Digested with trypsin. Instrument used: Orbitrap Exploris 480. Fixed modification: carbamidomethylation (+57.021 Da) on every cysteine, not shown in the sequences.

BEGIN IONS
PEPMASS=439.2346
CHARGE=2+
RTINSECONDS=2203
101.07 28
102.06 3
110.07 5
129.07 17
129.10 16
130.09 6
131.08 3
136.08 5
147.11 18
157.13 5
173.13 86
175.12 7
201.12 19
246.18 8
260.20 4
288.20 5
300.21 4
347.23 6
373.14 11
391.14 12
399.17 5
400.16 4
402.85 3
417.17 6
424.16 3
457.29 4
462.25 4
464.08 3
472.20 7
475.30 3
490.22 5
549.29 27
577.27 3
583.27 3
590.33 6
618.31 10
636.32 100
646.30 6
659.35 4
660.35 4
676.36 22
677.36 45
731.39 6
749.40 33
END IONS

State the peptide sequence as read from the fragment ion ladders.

Given a precursor m/z of 439.2346 and a charge of 2+, the neutral mass equals 876.455 Da.

y-ion ladder, read starting at the C-terminus, from H2O plus a proton (19.018):
y1 147.11: +128.09 = K
y2 246.18: +99.07 = V
y3 347.23: +101.05 = T
y4 462.25: +115.02 = D
y5 549.29: +87.04 = S
y6 636.32: +87.03 = S
y7 749.40: +113.08 = L/I
What is left from the last y ion to MH+: 128.06 = maybe Q, or A + G; order not shown

Sequence with mass gaps: [gap 128.06]LSSDTVK. Read L as L or I.

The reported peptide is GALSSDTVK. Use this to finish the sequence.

GA accounts for the 128.06 gap (calc. 128.059).
Peptide mass: 876.455 Da (calculated).

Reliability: high
Identified fragments: 101.07 [a2], 129.07 [b2], 129.10 [y1-18], 130.09 [y1-17], 147.11 [y1], 173.13 [int LS-28], 201.12 [int LS], 246.18 [y2], 347.23 [y3], 391.14 [int SSDT], 462.25 [y4], 549.29 [y5], 618.31 [y6-18], 636.32 [y6], 731.39 [y7-18], 749.40 [y7]